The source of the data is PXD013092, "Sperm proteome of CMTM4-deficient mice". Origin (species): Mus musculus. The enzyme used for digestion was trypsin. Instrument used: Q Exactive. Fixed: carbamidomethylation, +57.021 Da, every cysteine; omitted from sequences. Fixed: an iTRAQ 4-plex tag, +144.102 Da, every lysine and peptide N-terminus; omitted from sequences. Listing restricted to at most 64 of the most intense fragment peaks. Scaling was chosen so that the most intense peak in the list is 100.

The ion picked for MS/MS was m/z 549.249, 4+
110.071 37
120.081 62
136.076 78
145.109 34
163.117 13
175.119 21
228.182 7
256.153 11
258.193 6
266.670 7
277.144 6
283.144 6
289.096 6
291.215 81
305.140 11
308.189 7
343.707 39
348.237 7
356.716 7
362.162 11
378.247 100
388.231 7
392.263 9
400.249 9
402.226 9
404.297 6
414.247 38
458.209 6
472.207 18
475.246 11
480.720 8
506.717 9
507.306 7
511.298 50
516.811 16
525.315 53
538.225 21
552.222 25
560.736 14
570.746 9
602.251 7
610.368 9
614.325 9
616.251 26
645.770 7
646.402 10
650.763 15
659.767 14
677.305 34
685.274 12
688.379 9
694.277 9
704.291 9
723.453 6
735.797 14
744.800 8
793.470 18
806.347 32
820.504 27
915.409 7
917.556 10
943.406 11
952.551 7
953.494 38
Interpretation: GCLSDEHCQSSTYFSK
Estimated probability: 0.99
Not ruled out: none
Molecular formula: C86[13C]6H140N24[15N]2O32S2; Monoisotopic mass: 2192.9710 Da; Matched intensity: 56%; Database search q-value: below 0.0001; Organism: Mus musculus; Neutral mass: 2192.967 Da; Residues the ladder does not order: G1-C2, S4-D5, S11-T12
Marked peaks:
291.215	y1 +K
378.247	y2 +S
525.315	y3 +F
688.379	y4 +Y
362.162	b2 +GC
475.246	b3 +L
677.305	b5 +SD
806.347	b6 +E
943.406	b7 +H
472.207	b7^2
552.222	b8^2 +C
616.251	b9^2 +Q
659.767	b10^2 +S
507.306	y3-18
650.763	b10-18^2
694.277	b11-18^2
744.800	b12-18^2
915.409	a7
289.096	int CQ
110.071	imm. H
120.081	imm. F
136.076	imm. Y
145.109	cleaved tag